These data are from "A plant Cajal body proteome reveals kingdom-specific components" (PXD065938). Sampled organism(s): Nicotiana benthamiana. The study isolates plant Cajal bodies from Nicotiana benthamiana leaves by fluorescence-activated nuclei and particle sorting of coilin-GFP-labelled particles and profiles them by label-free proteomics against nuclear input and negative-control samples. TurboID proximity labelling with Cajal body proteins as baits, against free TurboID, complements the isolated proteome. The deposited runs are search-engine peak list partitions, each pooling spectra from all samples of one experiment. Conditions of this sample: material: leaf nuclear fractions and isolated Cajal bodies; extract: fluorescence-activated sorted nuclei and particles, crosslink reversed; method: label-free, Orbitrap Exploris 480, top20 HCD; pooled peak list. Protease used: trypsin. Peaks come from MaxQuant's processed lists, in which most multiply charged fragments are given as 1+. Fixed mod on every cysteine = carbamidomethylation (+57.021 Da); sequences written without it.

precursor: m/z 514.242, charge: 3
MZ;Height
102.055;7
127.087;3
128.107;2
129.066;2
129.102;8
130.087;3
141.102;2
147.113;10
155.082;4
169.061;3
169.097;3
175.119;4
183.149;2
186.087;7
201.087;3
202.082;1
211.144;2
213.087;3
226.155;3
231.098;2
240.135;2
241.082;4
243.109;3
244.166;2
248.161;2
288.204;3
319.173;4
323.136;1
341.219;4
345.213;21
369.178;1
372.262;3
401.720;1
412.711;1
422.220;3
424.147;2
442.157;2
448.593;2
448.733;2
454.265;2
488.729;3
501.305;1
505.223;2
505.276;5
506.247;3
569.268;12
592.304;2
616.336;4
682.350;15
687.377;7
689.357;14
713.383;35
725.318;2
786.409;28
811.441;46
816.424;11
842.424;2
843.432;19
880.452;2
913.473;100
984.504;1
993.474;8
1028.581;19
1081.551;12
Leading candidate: EENSPAAEPDEPKK [almost certain]
Modified residues: none
Elemental formula: C64H101N17O27
Intensity explained: 40%
Neutral mass: 1539.704 Da
Order not fixed by the main ion series: E1-S4, P12-K13
What each peak is: a1 at 102.055, y1-H2O at 129.102, y1-NH3 at 130.087, y1 at 147.113, a2 at 231.098, internal PAA at 240.135, b2-H2O at 241.082, internal PAAE at 369.178, y3 at 372.262, y7-H2O++ at 412.711, b4-H2O at 442.157, y4 at 501.305, y5 at 616.336, y6 at 713.383, y7 at 842.424, y8 at 913.473, y9 at 984.504, y10 at 1081.551